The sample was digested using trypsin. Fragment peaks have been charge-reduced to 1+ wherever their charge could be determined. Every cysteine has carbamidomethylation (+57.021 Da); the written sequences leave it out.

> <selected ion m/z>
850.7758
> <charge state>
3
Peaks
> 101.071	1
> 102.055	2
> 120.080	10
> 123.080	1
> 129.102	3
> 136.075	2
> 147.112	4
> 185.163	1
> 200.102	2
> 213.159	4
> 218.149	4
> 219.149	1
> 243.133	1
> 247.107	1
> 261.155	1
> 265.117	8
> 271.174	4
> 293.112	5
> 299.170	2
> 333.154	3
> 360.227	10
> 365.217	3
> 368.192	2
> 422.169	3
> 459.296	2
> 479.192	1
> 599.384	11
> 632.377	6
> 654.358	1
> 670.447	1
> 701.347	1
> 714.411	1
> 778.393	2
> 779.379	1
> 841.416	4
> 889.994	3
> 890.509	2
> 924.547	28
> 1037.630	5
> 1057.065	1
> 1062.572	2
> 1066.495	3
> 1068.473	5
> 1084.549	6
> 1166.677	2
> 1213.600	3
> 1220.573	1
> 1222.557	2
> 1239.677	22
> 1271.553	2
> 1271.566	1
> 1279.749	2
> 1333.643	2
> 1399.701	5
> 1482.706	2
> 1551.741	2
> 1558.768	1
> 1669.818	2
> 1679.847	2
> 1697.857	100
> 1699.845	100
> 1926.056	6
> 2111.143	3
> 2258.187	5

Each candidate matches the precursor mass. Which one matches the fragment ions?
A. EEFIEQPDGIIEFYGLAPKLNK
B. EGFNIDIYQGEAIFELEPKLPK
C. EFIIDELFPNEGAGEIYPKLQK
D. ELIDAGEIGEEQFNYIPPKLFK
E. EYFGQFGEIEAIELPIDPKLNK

Select E (EYFGQFGEIEAIELPIDPKLNK). Count of matched b and y ions: 3 for A, 1 for B, 1 for C, 3 for D and 14 for E.

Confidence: 99%
What each peak is: immonium Q (101.071) | a1 (102.055) | immonium F (120.080) | y1-18 (129.102) | immonium Y (136.075) | y1 (147.112) | y2 (261.155) | a2 (265.117) | b2 (293.112) | internal-FGQ (333.154) | b3-18 (422.169) | b4-18 (479.192) | y5 (599.384) | y6 (714.411) | y16^2 (889.994) | y8 (924.547) | y9 (1037.630) | y10 (1166.677) | b11 (1271.553) | y11 (1279.749) | y17 (1926.056) | y19 (2111.143) | y20 (2258.187)